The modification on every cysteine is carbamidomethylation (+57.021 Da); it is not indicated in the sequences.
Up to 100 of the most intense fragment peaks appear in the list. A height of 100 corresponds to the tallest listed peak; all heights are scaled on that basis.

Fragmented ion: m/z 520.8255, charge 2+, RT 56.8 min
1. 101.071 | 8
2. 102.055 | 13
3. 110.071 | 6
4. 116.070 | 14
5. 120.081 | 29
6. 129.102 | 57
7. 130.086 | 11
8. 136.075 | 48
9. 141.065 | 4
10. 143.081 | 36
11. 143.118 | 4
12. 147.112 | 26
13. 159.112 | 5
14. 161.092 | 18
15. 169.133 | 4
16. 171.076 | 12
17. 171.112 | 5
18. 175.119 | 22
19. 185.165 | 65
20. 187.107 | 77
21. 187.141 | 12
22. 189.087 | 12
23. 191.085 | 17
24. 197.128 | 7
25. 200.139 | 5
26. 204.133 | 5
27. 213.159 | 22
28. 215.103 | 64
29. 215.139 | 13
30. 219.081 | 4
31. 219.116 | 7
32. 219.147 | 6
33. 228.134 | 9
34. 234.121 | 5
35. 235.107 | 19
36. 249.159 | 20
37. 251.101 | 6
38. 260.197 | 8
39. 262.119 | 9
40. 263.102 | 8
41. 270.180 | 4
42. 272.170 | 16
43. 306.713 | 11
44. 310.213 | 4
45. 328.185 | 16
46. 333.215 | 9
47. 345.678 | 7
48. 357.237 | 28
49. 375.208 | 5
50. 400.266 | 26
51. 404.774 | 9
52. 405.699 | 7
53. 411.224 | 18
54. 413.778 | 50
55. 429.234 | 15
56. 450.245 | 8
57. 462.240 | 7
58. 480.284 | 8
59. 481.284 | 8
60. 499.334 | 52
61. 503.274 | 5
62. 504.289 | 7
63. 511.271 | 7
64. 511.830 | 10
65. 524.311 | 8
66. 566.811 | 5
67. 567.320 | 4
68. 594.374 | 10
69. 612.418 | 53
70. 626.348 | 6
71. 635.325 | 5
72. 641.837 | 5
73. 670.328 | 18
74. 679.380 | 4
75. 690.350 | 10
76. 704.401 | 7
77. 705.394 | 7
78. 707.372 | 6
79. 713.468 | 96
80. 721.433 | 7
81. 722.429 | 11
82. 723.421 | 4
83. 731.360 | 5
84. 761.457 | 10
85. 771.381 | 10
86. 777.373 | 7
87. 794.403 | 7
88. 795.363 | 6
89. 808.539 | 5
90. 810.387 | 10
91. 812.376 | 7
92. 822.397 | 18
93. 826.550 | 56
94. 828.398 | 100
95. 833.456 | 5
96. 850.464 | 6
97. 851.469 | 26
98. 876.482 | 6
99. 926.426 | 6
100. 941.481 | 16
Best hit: DVLTLVKPR
Estimated confidence: 99%
Modified residues: none | Formula: C47H85N13O13 | Monoisotopic mass: 1039.6390 Da | Error: -2.4 ppm | Bond coverage: 7 of 8 | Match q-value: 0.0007 | Precursor neutral mass: 1039.636 Da | Order not shown by the fragments: D1-V2
Explained peaks:
- 713.468: y6
- 187.107: a2
- 215.103: b2
- 826.550: y7
- 612.418: y5
- 499.334: y4
- 413.778: y7^2
- 357.237: y6^2
- 400.266: y3
- 175.119: y1
- 411.224: b4-18
- 328.185: b3
- 272.170: y2
- 429.234: b4
- 306.713: y5^2
- 404.774: y7-18^2
- 524.311: b5-18
- 808.539: y7-18

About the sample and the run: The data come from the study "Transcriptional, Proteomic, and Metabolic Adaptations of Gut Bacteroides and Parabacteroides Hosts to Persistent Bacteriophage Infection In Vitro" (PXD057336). Protease for the digest: trypsin. Instrument = Orbitrap Exploris 480; fragmentation = HCD.